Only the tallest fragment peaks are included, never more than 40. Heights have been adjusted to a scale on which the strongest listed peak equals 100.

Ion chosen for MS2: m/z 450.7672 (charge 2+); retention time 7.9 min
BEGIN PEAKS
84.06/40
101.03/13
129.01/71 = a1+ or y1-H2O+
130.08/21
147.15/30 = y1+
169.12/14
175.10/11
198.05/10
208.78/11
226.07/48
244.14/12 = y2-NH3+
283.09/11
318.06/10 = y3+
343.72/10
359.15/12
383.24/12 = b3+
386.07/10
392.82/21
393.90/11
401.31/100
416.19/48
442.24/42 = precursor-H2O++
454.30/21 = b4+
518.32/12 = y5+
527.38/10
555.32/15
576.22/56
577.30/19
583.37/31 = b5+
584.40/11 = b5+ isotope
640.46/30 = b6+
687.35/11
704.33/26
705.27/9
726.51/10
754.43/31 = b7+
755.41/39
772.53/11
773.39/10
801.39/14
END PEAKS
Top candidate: RLIAEGNK
Confidence in the match: secure, 99%
Modified residues: none
Calculated monoisotopic mass: 899.5189 Da
Intensity explained: 34%
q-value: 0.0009
From protein: Phosphopentomutase (PGM2, Q96G03)
Observed mass: 899.520 Da
Residues whose order the peaks leave open: R1-I3

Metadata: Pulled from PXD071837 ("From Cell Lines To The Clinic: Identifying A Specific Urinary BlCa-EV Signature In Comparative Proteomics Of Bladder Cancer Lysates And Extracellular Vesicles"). The sample was sourced from Homo sapiens. The enzyme used for digestion was trypsin. Acquired on Orbitrap Eclipse with HCD. Low-resolution MS/MS; allow 0.5 m/z on fragment masses.